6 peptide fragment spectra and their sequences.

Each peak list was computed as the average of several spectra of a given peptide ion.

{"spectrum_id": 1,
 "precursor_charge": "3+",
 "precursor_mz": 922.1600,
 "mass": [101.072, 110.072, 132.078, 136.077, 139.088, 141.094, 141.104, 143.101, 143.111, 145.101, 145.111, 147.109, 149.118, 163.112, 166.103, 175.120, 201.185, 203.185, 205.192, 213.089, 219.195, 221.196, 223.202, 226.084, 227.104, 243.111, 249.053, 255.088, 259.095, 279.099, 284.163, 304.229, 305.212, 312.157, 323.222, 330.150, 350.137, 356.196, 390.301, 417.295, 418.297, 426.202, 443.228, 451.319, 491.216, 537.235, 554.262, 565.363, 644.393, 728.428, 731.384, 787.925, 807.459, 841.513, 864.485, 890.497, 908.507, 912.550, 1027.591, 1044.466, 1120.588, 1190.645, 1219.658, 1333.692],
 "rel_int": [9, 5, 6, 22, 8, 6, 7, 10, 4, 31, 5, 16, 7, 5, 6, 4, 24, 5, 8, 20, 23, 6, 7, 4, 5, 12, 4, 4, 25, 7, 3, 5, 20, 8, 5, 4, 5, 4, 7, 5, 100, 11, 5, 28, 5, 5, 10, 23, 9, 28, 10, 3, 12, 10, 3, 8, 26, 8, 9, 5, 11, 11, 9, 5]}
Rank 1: (+304.21)-LPEYTPDVNQLYDALYNK(+304.21) 99%
Modifications: an iTRAQ 8-plex tag on the N-terminus and an iTRAQ 8-plex tag on K18
Peaks accounted for: y1+ 451.319, y2+ 565.363, y3+ 728.428, y4+ 841.513, y5+ 912.550, y7+ 1190.645, b1+ 418.297, b3+ 644.393, b4+ 807.459, b5+ 908.507, b7+ 1120.588, b8+ 1219.658, b9+ 1333.692, b5-H2O+ 890.497, a1+ 390.301, int PD 213.089, int PE 227.104, int NQ 243.111, int YD 279.099, int PDV 312.157, int YDA 350.137, int NQL 356.196, int PDVN 426.202, int PEYT 491.216, int PDVNQ 554.262, imm. Q 101.072, imm. Y 136.077, cleaved tag 305.212

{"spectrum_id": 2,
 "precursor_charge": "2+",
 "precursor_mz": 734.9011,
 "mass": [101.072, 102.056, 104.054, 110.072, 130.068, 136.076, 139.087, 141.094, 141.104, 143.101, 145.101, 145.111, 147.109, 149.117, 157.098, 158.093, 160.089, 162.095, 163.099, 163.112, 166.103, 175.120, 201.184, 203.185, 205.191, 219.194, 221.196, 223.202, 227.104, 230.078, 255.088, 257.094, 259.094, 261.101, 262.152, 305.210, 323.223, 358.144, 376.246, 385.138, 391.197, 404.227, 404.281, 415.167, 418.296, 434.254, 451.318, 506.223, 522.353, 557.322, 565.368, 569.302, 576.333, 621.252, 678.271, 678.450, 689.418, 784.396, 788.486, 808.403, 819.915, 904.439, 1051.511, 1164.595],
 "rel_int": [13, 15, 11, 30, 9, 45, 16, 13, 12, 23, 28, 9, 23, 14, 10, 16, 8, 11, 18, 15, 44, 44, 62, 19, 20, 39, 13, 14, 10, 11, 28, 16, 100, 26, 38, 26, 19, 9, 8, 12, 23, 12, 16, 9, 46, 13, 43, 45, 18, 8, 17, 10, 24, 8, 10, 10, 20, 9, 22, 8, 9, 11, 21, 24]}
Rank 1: (+304.21)-LFLLGN(+0.98)DESR 99%
Modifications: an iTRAQ 8-plex tag on the N-terminus and deamidation on N6
Peaks accounted for: y1+ 175.120, y2+ 262.152, y3+ 391.197, y4+ 506.223, y5+ 621.252, y6+ 678.271, y8+ 904.439, y9+ 1051.511, b1+ 418.296, b2+ 565.368, b3+ 678.450, y1-NH3+ 158.093, imm. E 102.056, cleaved tag 305.210

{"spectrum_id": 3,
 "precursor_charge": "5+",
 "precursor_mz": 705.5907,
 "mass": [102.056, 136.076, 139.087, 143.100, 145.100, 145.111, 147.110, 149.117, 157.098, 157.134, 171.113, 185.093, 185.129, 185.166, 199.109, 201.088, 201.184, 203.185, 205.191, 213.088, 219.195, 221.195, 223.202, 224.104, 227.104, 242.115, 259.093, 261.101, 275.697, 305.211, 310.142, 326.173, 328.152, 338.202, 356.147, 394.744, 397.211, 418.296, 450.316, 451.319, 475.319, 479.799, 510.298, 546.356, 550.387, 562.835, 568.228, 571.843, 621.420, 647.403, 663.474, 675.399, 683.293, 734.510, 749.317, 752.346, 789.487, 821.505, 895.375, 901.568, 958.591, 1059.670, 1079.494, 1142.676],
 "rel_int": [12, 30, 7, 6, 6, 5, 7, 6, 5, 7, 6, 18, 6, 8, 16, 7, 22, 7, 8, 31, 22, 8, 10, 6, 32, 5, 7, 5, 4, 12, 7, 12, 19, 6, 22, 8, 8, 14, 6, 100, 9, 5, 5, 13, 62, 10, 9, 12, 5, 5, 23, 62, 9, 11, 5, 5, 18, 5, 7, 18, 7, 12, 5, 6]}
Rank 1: (+304.21)-LGAEIIGTTLSGYTTPETPEEPDLALVK(+304.21) 90%
Modifications: an iTRAQ 8-plex tag on the N-terminus and an iTRAQ 8-plex tag on K28
Peaks accounted for: y1+ 451.319, y2+ 550.387, y2++ 275.697, y3+ 663.474, y4+ 734.510, b1+ 418.296, b2+ 475.319, b3+ 546.356, b4+ 675.399, b6+ 901.568, b7+ 958.591, b9-H2O+ 1142.676, a4+ 647.403, int LA-CO 157.134, int IG 171.113, int PD-CO 185.093, int LA 185.129, int TP 199.109, int AE 201.088, int PD 213.088, int PE 227.104, int EE 259.093, int TPE-H2O 310.142, int PDL 326.173, int TPE 328.152, int PEE 356.147, int PDLA 397.211, int PDLAL 510.298, int PEEPD 568.228, int PETPEE 683.293, imm. E 102.056, imm. Y 136.076, cleaved tag 305.211

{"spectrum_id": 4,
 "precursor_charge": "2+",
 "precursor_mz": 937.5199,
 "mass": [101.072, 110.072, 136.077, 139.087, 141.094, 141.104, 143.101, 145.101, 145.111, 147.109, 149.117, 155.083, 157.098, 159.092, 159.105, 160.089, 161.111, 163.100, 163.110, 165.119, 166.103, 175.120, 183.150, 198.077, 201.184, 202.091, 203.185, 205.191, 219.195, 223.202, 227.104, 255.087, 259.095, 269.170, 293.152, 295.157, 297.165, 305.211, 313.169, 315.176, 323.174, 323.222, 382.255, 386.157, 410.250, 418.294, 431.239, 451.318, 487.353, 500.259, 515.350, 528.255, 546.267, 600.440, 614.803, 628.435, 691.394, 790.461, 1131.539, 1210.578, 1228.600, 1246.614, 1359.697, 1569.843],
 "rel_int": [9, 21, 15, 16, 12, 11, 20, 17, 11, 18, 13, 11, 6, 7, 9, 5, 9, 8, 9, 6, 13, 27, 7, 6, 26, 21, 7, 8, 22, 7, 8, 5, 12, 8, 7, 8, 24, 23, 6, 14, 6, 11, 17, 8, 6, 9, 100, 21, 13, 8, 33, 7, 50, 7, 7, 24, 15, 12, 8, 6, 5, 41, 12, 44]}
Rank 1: (+304.21)-PLLPEVLFDN(+0.98)GQAR 90%
Modifications: an iTRAQ 8-plex tag on the N-terminus and deamidation on N10
Peaks accounted for: y1+ 175.120, y4+ 431.239, y5+ 546.267, y11+ 1246.614, y12+ 1359.697, b2+ 515.350, b3+ 628.435, y10-H2O+ 1131.539, y11-H2O+ 1228.600, y11-H2O++ 614.803, a2+ 487.353, a3+ 600.440, imm. Q 101.072, cleaved tag 305.211

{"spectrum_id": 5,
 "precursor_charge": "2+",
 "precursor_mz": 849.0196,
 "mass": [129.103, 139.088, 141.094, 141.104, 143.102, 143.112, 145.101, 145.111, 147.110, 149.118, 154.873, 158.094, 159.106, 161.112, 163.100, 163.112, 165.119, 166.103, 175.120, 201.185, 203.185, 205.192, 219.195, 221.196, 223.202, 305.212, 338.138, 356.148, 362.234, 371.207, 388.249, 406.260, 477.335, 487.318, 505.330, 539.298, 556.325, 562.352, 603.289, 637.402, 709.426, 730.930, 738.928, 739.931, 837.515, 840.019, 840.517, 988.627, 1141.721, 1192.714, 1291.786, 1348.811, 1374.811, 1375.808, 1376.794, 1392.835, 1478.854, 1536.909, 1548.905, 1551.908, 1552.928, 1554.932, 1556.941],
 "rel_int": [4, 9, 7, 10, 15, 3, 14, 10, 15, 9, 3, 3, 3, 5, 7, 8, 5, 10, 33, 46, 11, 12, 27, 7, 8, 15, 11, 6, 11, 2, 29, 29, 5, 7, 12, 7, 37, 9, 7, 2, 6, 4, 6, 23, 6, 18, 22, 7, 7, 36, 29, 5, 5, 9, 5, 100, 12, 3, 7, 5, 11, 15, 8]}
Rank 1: (+304.21)-TVGFK(+304.21)PAGGVR 99%
Modifications: an iTRAQ 8-plex tag on the N-terminus and an iTRAQ 8-plex tag on K5
Peaks accounted for: y1+ 175.120, y6+ 556.325, y7+ 988.627, y9+ 1192.714, y10+ 1291.786, b1+ 406.260, b2+ 505.330, b3+ 562.352, b4+ 709.426, b5+ 1141.721, y1-NH3+ 158.094, y4-NH3+ 371.207, y6-NH3+ 539.298, b2-H2O+ 487.318, b8-H2O+ 1348.811, a2+ 477.335, prec-H2O++ 840.019, prec-NH3++ 840.517, int GFK(+304.21) 637.402, cleaved tag 305.212

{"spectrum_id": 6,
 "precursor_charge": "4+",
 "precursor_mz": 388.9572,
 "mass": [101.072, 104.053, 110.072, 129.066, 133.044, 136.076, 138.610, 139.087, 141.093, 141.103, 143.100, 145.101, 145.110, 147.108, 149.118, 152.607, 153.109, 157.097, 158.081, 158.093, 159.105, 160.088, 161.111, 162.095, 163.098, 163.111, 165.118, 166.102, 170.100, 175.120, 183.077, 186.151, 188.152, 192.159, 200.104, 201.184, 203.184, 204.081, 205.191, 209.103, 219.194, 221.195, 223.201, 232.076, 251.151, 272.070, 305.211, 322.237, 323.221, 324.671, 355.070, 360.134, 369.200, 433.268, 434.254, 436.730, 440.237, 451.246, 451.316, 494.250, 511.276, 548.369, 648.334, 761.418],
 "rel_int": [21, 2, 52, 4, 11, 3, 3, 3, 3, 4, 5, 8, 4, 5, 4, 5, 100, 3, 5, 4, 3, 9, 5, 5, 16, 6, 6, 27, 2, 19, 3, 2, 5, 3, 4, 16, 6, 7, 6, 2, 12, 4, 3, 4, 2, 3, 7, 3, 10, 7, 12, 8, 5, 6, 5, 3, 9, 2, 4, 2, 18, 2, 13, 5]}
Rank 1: (+304.21)-QC(+57.02)AQLHAAGHR 99%
Modifications: an iTRAQ 8-plex tag on the N-terminus and carbamidomethylation on C2
Peaks accounted for: y1+ 175.120, y3+ 369.200, y4+ 440.237, y5+ 511.276, y6+ 648.334, y6++ 324.671, y7+ 761.418, b1+ 433.268, y1-NH3+ 158.093, y5-NH3+ 494.250, y8-NH3++ 436.730, int AAG 200.104, int C(+57.02)AQ 360.134, imm. Q 101.072, imm. H 110.072, imm. C(cam) 133.044, cleaved tag 305.211

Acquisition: Derived from Escherichia coli. Acquired with HCD fragmentation.